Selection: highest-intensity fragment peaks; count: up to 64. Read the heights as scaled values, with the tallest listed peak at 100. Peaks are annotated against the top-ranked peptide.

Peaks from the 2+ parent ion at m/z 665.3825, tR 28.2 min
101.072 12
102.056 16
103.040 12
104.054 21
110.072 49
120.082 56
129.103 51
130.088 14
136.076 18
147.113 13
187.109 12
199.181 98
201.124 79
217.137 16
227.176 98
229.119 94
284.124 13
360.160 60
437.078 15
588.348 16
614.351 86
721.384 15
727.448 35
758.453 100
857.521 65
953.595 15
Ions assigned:
| m/z | ion |
|---|---|
| 588.348 | y5 |
| 758.453 | y7 +GI |
| 857.521 | y8 +V |
| 229.119 | b2 +EV |
| 360.160 | b3 +M |
| 102.056 | a1 |
| 201.124 | a2 |
| 104.054 | immonium M |
Candidate: EVMLVGIGDKIR
Assignment confidence: probable, 90%
Other contenders: none in contention
Modified residues: none; Backbone bonds with an ion: 5 of 11; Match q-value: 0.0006; Order taken from the database: E1-V2, G6-I7, G8-R12

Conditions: The sample was taken from Homo sapiens. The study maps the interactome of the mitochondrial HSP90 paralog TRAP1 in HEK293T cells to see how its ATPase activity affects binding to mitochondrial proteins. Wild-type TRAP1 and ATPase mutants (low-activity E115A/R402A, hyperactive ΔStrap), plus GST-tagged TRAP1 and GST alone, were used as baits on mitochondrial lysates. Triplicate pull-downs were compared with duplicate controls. Recorded for this sample: strain: HEK293T; material: mitochondrial lysate pull-down; treatment: bait: TRAP1 E115A/R402A (low ATPase). Proteolysis: trypsin. The fragmentation method was HCD, and the measurements were made on Q Exactive.